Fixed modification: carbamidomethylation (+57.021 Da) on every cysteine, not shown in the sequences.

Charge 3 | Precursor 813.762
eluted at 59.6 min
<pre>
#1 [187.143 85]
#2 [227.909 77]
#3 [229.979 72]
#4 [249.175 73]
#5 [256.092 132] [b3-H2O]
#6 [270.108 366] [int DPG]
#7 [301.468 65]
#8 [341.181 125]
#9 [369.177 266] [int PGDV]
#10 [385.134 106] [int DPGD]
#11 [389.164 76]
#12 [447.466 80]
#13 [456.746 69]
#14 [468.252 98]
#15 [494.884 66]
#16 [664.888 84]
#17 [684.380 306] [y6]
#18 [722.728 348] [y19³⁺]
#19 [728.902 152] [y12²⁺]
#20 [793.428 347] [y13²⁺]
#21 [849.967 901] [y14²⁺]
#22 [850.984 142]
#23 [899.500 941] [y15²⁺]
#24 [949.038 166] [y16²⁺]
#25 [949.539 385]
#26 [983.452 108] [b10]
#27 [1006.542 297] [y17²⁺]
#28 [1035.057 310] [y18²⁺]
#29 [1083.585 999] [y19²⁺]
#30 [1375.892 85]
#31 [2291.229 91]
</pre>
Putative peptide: GTDPGDVVIEELFNRIPQANVR [very likely, 90%]
Mods: none
Molecular formula: C106H171N31O35
Matched intensity: 77%
Cleavages seen: 9 of 21
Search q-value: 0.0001
Taxon: Toxoplasma gondii
Residues the ladder does not order: G1-D3, E11-I16, P17-R22

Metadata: Sample source (organism): Toxoplasma gondii GT1. Enzyme: trypsin. Spectra were acquired on Q Exactive Plus.